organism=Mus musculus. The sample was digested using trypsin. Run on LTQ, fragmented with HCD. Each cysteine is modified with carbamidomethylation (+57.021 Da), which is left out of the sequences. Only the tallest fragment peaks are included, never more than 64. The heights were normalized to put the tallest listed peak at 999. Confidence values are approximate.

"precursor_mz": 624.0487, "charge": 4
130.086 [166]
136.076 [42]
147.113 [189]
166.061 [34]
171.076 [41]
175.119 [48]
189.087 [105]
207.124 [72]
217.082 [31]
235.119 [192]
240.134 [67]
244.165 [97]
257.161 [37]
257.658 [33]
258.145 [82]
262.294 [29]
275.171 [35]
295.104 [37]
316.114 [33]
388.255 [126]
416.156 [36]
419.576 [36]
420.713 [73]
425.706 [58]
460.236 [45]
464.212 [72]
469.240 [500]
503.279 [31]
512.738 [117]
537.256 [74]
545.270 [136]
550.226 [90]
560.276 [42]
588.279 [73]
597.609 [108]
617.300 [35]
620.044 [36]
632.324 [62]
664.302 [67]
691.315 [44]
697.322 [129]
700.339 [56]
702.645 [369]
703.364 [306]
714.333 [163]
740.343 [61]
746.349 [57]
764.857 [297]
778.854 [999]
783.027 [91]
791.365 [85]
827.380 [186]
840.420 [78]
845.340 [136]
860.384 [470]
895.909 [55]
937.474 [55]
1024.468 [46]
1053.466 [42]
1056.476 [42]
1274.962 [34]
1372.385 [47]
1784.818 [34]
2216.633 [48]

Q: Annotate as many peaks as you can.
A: {"147.11": "y1", "275.17": "y2", "388.26": "y3", "503.28": "y4", "632.32": "y5", "703.36": "y6", "840.42": "y7", "420.71": "y7²⁺", "937.47": "y8", "469.24": "y8²⁺", "545.27": "y14³⁺", "560.28": "b5", "617.30": "b6", "860.38": "b8", "537.26": "b10²⁺", "714.33": "b13²⁺", "778.85": "b14²⁺", "827.38": "b15²⁺", "895.91": "b16²⁺", "597.61": "b16³⁺", "664.30": "b18³⁺", "1053.47": "b19²⁺", "702.65": "b19³⁺", "740.34": "b20³⁺", "783.03": "b21³⁺", "130.09": "y1-NH3", "257.16": "y2-H2O", "258.15": "y2-NH3", "460.24": "y8-H2O²⁺", "1056.48": "b10-NH3", "207.12": "internal PH-CO", "235.12": "internal PH", "316.11": "internal AED", "550.23": "internal PHAED"}

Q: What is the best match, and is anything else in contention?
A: RTQSSGQDGRPQEEPHAEDLQK
Probability: 99%